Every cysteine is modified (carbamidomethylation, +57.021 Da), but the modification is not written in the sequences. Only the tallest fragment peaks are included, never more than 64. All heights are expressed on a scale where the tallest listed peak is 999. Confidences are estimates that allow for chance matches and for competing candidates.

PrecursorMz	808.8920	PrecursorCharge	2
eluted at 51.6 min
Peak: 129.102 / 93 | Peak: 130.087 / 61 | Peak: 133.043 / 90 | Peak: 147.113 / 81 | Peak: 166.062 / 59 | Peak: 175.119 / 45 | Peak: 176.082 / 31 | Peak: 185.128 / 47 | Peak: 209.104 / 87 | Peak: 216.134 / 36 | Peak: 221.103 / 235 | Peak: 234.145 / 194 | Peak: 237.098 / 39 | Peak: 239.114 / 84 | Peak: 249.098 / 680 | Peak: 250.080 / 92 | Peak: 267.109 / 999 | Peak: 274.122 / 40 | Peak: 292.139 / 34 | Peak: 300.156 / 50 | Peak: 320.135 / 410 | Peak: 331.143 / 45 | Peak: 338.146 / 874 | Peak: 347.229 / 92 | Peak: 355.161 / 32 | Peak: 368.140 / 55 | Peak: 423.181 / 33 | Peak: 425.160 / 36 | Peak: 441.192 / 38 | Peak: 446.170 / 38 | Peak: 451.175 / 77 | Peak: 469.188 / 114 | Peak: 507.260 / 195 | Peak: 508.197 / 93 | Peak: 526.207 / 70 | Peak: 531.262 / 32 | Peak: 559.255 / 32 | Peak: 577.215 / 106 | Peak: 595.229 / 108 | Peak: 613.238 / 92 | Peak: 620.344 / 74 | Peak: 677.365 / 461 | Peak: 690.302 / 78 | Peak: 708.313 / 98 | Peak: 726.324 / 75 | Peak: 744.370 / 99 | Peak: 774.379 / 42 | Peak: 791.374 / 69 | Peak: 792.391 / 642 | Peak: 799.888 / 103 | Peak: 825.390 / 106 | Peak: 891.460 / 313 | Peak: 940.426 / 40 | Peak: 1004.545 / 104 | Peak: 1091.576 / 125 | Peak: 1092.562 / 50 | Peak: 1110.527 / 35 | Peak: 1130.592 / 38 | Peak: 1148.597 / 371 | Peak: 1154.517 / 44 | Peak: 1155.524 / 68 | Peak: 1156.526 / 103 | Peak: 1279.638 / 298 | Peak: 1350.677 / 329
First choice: EHAMGSIVN[+0.9840]GLCLSK
How sure: 0.99
Modifications: deamidation on N9
Mass error: -0.2 ppm
Intensity explained: 85%
Cleavages seen: 14 of 14
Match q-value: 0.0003
Precursor neutral mass: 1615.769 Da
Matched peaks: 129.102 = y(1)-H2O | 130.087 = y(1)-NH3 | 133.043 = Imm-C(cam) | 147.113 = y(1) | 209.104 = internal HA | 216.134 = y(2)-H2O | 234.145 = y(2) | 239.114 = a(2) | 249.098 = b(2)-H2O | 267.109 = b(2) | 274.122 = internal LC | 320.135 = b(3)-H2O | 331.143 = internal GLC | 338.146 = b(3) | 347.229 = y(3) | 441.192 = a(4) | 446.170 = internal N[+0.9840]GLC | 451.175 = b(4)-H2O | 469.188 = b(4) | 507.260 = y(4) | 508.197 = b(5)-H2O | 526.207 = b(5) | 595.229 = b(6)-H2O | 613.238 = b(6) | 620.344 = y(5) | 677.365 = y(6) | 708.313 = b(7)-H2O | 726.324 = b(7) | 744.370 = y(14)^2 | 774.379 = y(7)-H2O | 792.391 = y(7) | 799.888 = parent-H2O^2 | 825.390 = b(8) | 891.460 = y(8) | 940.426 = b(9) | 1004.545 = y(9) | 1091.576 = y(10) | 1110.527 = b(11) | 1130.592 = y(11)-H2O | 1148.597 = y(11) | 1279.638 = y(12) | 1350.677 = y(13)

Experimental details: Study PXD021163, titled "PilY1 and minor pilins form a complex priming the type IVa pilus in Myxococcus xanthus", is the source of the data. The sample was sourced from Myxococcus xanthus DK 1622. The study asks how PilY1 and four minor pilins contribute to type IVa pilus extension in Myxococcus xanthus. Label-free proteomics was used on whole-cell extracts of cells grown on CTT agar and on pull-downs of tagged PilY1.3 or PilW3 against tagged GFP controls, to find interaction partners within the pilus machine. Recorded for this sample: strain: DK1622 derivative. Enzymatic digestion was performed using trypsin. For these measurements the instrument was Q Exactive.